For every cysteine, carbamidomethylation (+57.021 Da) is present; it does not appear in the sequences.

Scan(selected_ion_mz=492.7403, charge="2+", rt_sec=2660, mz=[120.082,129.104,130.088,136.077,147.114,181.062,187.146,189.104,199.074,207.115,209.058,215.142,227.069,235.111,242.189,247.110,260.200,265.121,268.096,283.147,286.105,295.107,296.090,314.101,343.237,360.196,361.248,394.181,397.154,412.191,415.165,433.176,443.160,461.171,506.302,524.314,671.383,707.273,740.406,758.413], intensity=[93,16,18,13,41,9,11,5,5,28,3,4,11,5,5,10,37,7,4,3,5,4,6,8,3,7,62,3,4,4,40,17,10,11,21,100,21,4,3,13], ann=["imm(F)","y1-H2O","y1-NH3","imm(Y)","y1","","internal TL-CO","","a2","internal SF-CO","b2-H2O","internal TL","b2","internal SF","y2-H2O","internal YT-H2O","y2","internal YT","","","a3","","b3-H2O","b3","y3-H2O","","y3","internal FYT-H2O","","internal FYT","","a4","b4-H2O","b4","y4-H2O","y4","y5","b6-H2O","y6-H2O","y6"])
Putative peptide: [Gln->pyro-Glu]-QDSFYTLK 99%
PTMs: cyclisation to pyroglutamate on the N-terminus | Share of listed intensity explained: 89% | Protein: Ras-related protein Rab-31 (RAB31, Q13636) | Organism: Homo sapiens | Neutral mass: 983.466 Da | Order not shown by the fragments: Q1-D2

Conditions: Source species: Homo sapiens. Digestion of the proteins employed trypsin. Fragmentation was carried out by HCD.